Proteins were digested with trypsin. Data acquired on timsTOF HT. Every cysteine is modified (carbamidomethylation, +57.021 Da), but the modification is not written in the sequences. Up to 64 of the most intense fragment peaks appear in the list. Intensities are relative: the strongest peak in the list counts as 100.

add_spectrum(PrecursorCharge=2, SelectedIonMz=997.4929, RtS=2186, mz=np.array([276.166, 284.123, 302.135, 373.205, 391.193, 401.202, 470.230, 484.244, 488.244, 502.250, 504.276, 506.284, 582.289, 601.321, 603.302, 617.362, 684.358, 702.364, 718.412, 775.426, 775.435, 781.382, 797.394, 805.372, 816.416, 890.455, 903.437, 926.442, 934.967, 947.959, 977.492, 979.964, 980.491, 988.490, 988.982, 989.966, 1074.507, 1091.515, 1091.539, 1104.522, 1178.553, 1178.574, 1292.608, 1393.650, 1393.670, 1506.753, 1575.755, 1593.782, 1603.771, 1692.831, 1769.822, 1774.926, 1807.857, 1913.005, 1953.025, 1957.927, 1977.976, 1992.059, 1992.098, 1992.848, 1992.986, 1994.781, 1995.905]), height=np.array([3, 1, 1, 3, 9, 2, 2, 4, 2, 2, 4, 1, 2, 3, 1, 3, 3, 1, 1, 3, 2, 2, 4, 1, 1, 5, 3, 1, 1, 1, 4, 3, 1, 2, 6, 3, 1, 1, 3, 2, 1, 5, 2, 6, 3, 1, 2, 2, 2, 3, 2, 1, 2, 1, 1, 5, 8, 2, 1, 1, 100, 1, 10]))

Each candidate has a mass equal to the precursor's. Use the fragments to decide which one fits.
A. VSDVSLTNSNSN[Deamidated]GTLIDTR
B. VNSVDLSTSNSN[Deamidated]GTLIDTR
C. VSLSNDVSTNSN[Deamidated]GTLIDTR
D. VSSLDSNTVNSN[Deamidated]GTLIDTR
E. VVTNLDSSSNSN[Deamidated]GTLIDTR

A. Per candidate, the matched b and y ions number 27 for A, 15 for B, 14 for C, 15 for D and 15 for E.

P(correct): 99%
Identified fragments: y2 at 276.166, b3-H2O at 284.123, b3 at 302.135, y3 at 391.193, b4 at 401.202, b5-H2O at 470.230, b5 at 488.244, y4 at 504.276, b6 at 601.321, y5 at 617.362, b7-H2O at 684.358, b7 at 702.364, y6 at 718.412, y7 at 775.435, y15^2 at 797.394, b8 at 816.416, y8 at 890.455, b9 at 903.437, y18^2 at 947.959, y9 at 977.492, p-H2O^2 at 988.490, p-NH3^2 at 988.982, y10-NH3 at 1074.507, y10 at 1091.539, b11 at 1104.522, y11 at 1178.574, y12 at 1292.608, y13 at 1393.650, y14 at 1506.753, y15-H2O at 1575.755, y15 at 1593.782, b16 at 1603.771, y16 at 1692.831, y17 at 1807.857